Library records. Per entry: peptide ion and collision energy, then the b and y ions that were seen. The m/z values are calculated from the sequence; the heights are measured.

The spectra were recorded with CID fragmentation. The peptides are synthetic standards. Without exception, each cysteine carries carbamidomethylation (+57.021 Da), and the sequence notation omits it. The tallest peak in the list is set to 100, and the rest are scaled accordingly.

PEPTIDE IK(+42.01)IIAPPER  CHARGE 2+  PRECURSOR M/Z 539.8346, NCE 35
175.119	2	y(1)
284.197	62	b(2)
285.156	4	y(5)^2
388.257	2	b(7)^2
397.281	59	b(3)
398.240	5	y(7)^2
401.214	2	y(3)
452.779	8	b(8)^2
483.293	11	y(8)^2
498.267	87	y(4)
510.365	25	b(4)
569.304	40	y(5)
581.402	43	b(5)
678.455	1	b(6)
682.388	75	y(6)
795.472	100	y(7)
904.550	3	b(8)
965.578	1	y(8)

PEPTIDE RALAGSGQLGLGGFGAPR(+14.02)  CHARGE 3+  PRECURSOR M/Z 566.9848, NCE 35
189.135	4	y(1)
228.146	4	b(2)
281.161	2	y(5)^2
286.187	24	y(2)
309.672	2	y(6)^2
338.182	2	y(7)^2
341.230	2	b(3)
357.224	19	y(3)
371.204	2	b(8)^2
394.724	3	y(8)^2
412.267	3	b(4)
414.246	60	y(4)
423.235	10	y(9)^2
427.746	11	b(9)^2
456.257	54	b(10)^2
469.288	3	b(5)
479.777	6	y(10)^2
512.799	87	b(11)^2
541.309	66	b(12)^2
543.806	23	y(11)^2
556.320	17	b(6)
561.314	65	y(5)
613.342	3	b(7)
615.833	2	y(13)^2
618.336	27	y(6)
643.354	100	b(14)^2
644.344	6	y(14)^2
671.865	34	b(15)^2
675.357	45	y(7)
679.862	5	y(15)^2
707.383	65	b(16)^2
736.404	6	y(16)^2
741.400	7	b(8)
755.910	7	b(17)^2
771.923	3	y(17)^2
788.441	4	y(8)
845.463	5	y(9)
854.484	3	b(9)
911.506	4	b(10)
1024.590	2	b(11)

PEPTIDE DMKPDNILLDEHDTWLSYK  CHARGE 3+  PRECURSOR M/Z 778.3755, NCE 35
397.208	2	y(3)
472.222	1	b(4)
510.292	2	y(4)
525.256	5	y(8)^2
587.249	1	b(5)
589.777	5	y(9)^2
647.291	2	y(10)^2
696.372	18	y(5)
701.292	1	b(6)
703.833	2	y(11)^2
711.340	2	b(12)^2
760.375	5	y(12)^2
768.854	4	b(13)^2
797.419	4	y(6)
814.376	2	b(7)
816.917	1	y(13)^2
873.938	4	y(14)^2
912.446	6	y(7)
927.460	2	b(8)
931.452	2	y(15)^2
968.959	3	b(16)^2
979.978	100	y(16)^2
1012.475	3	b(17)^2
1040.544	2	b(9)
1044.026	6	y(17)^2
1049.505	3	y(8)
1094.007	1	b(18)^2
1155.571	4	b(10)
1178.548	2	y(9)
1284.614	1	b(11)
1293.575	3	y(10)
1406.659	3	y(11)

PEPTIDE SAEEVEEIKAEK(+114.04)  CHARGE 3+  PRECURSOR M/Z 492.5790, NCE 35
159.076	14	b(2)
261.156	11	y(1)
288.119	5	b(3)
295.169	4	y(4)^2
351.711	5	y(5)^2
390.198	3	y(2)
416.232	6	y(6)^2
417.162	7	b(4)
461.235	11	y(3)
480.753	28	y(7)^2
508.251	1	b(9)^2
516.230	5	b(5)
530.288	19	y(8)^2
543.769	2	b(10)^2
589.330	6	y(4)
594.809	33	y(9)^2
608.291	2	b(11)^2
645.273	4	b(6)
659.330	100	y(10)^2
694.849	5	y(11)^2
702.414	5	y(5)
774.315	3	b(7)
831.457	2	y(6)
887.399	2	b(8)
960.500	1	y(7)

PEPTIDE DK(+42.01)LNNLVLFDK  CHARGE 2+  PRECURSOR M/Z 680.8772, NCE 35
262.140	28	y(2)
286.140	30	b(2)
370.701	2	b(6)^2
399.224	16	b(3)
409.208	54	y(3)
513.267	7	b(4)
522.292	97	y(4)
550.311	5	b(9)^2
607.824	1	b(10)^2
621.361	31	y(5)
623.364	13	y(10)^2
627.310	10	b(5)
734.445	18	y(6)
740.394	11	b(6)
839.462	33	b(7)
848.488	21	y(7)
952.546	26	b(8)
962.531	72	y(8)
1075.615	100	y(9)
1099.615	29	b(9)
1214.642	8	b(10)

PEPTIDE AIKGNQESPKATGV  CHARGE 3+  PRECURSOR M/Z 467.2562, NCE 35
157.115	3	b(3)^2
175.108	5	y(2)
185.128	7	b(2)
185.626	2	b(4)^2
276.155	5	y(3)
286.674	14	y(6)^2
306.677	5	b(6)^2
313.223	2	b(3)
330.190	11	y(7)^2
371.198	42	b(7)^2
394.711	6	y(8)^2
414.714	59	b(8)^2
458.740	21	y(9)^2
475.287	4	y(5)
484.288	5	b(5)
515.762	3	y(10)^2
527.288	4	b(10)^2
544.273	4	y(11)^2
562.807	7	b(11)^2
572.340	66	y(6)
608.320	29	y(12)^2
612.346	7	b(6)
613.330	24	b(12)^2
641.841	100	b(13)^2
659.372	39	y(7)
664.862	1	y(13)^2
741.389	5	b(7)
788.415	6	y(8)
828.421	5	b(8)

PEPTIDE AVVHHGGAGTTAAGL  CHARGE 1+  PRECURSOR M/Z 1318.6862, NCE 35
407.240	3	b(4)
544.299	52	b(5)
590.314	6	y(7)
601.320	39	b(6)
658.342	14	b(7)
718.373	12	y(9)
729.379	12	b(8)
775.394	20	y(10)
786.401	4	b(9)
887.448	13	b(10)
912.453	100	y(11)
988.496	5	b(11)
1049.512	89	y(12)
1059.533	60	b(12)
1130.570	91	b(13)
1148.581	35	y(13)
1187.592	61	b(14)